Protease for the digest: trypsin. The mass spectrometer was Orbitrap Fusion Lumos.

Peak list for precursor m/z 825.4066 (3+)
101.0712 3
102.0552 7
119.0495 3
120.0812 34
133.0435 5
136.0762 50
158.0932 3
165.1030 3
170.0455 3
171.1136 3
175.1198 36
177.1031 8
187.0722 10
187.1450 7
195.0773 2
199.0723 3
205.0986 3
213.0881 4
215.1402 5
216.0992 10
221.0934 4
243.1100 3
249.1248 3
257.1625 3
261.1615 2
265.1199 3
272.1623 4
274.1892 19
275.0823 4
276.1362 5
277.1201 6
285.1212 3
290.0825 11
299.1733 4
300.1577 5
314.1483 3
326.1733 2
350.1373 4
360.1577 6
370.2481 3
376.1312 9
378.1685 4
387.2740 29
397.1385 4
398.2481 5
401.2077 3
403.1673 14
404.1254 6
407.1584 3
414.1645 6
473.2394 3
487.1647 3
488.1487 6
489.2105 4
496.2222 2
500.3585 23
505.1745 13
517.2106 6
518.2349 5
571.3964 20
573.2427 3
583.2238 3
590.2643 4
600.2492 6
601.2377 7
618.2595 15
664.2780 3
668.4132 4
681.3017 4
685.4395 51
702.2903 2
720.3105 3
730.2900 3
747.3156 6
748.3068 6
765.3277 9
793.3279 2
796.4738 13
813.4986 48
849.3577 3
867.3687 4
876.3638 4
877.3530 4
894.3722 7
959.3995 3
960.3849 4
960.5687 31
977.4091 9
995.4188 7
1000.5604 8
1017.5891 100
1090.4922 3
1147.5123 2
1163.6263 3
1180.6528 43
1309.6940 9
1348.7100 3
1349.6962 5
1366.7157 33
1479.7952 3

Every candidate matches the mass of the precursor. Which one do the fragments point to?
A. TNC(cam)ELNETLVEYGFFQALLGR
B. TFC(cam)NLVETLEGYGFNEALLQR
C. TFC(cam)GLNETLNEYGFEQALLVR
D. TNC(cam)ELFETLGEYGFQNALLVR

Answer: D
The counts of b and y ions that match are 5 for A, 2 for B, 6 for C and 20 for D.

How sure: 99%
Assignments: 175.1198 is y_1, 274.1892 is y_2, 387.2740 is y_3, 500.3585 is y_4, 571.3964 is y_5, 685.4395 is y_6, 813.4986 is y_7, 960.5687 is y_8, 1017.5891 is y_9, 1180.6528 is y_10, 1309.6940 is y_11, 1366.7157 is y_12, 1479.7952 is y_13, 216.0992 is b_2, 376.1312 is b_3, 505.1745 is b_4, 618.2595 is b_5, 765.3277 is b_6, 894.3722 is b_7, 995.4188 is b_8, 158.0932 is y_1-NH3, 257.1625 is y_2-NH3, 370.2481 is y_3-NH3, 668.4132 is y_6-NH3, 796.4738 is y_7-NH3, 1000.5604 is y_9-NH3, 1163.6263 is y_10-NH3, 1348.7100 is y_12-H2O, 1349.6962 is y_12-NH3, 199.0723 is b_2-NH3, 487.1647 is b_4-H2O, 488.1487 is b_4-NH3, 600.2492 is b_5-H2O, 601.2377 is b_5-NH3, 747.3156 is b_6-H2O, 748.3068 is b_6-NH3, 876.3638 is b_7-H2O, 877.3530 is b_7-NH3, 977.4091 is b_8-H2O, 1090.4922 is b_9-H2O, 1147.5123 is b_10-H2O, 590.2643 is a_5, 171.1136 is int. LG, 177.1031 is int. GF-CO, 187.0722 is int. GE, 187.1450 is int. TL-CO, 205.0986 is int. GF, 215.1402 is int. TL, 221.0934 is int. YG, 243.1100 is int. QN, 249.1248 is int. FE-CO, 261.1615 is int. LF, 272.1623 is int. TLG, 275.0823 is int. NC(cam), 276.1362 is int. FQ, 277.1201 is int. FE, 290.0825 is int. C(cam)E, 299.1733 is int. NAL, 300.1577 is int. LGE, 314.1483 is int. QNA, 350.1373 is int. GEY, 360.1577 is int. FET-H2O, 378.1685 is int. FET, 401.2077 is int. ETLG, 403.1673 is int. C(cam)EL, 404.1254 is int. NC(cam)E, 407.1584 is int. GEYG, 496.2222 is int. YGFQ, 517.2106 is int. NC(cam)EL, 101.0712 is imm(Q), 102.0552 is imm(E), 120.0812 is imm(F), 133.0435 is imm(C(cam)), 136.0762 is imm(Y)